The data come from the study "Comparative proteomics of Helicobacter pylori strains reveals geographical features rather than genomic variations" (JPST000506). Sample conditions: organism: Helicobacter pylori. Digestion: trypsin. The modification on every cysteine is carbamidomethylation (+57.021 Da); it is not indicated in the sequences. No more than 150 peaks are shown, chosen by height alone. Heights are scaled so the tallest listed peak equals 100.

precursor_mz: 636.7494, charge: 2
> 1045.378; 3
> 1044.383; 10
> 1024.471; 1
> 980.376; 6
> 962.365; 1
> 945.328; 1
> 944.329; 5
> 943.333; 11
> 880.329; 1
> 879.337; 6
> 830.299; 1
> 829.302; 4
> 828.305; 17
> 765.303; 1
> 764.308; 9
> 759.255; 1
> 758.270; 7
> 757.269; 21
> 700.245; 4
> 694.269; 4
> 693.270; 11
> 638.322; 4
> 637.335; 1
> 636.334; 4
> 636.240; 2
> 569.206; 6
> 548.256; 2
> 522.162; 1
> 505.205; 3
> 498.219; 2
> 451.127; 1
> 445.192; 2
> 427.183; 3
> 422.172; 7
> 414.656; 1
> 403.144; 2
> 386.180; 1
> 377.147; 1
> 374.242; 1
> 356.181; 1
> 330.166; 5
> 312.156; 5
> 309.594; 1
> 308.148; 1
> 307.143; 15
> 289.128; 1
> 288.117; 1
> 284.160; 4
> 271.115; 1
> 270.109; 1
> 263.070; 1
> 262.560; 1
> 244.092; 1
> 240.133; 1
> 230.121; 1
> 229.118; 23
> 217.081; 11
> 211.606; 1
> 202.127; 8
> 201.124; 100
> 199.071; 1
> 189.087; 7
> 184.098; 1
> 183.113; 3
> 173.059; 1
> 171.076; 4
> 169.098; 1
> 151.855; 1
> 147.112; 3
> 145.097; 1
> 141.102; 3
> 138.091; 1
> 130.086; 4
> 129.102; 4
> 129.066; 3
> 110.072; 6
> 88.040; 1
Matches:
1. DLTDAGMM(+15.99)DCK | high
Mass error: +0.8 ppm; Cleavages seen: 9 of 10; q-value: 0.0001; Protein match: Elongation factor Ts (tsf, P55975); Location: 14-24; Taxon: Helicobacter pylori
Fragment matches:
| m/z | ion |
|---|---|
| 201.124 | a2 |
| 229.118 | b2 |
| 757.269 | y6 |
| 828.305 | y7 |
| 307.143 | y2 |
| 693.270 | y6-CH4SO |
| 217.081 | int. TD |
| 943.333 | y8 |
| 1044.383 | y9 |
| 764.308 | y7-CH4SO |
| 202.127 | a2 isotope |
| 758.270 | y6 isotope |
| 422.172 | y3 |
| 189.087 | int. TD-CO |
| 879.337 | y8-CH4SO |
| 569.206 | y4 |
| 980.376 | y9-CH4SO |
| 330.166 | b3 |
| 312.156 | b3-H2O |
| 944.329 | y8 isotope |
| 700.245 | y5 |
| 829.302 | y7 isotope |
| 694.269 | y6-CH4SO isotope |
| 129.102 | y1-H2O |
| 130.086 | y1-NH3 |
| 1045.378 | y9 isotope |
| 505.205 | y4-CH4SO |
| 427.183 | b4-H2O |
| 147.112 | y1 |
| 129.066 | int. AG |
| 498.219 | b5-H2O |
| 445.192 | b4 |
| 270.109 | int. TDA-H2O |
| 288.117 | int. TDA |
| 199.071 | int. TD-H2O |
| 414.656 | y7^2+ |
| 945.328 | y8 2nd isotope |
| 830.299 | y7 2nd isotope |
| 308.148 | y2 isotope |
| 88.040 | a1 |
| 244.092 | int. DAG |
| 230.121 | b2 isotope |
| 263.070 | int. M(+15.99)D |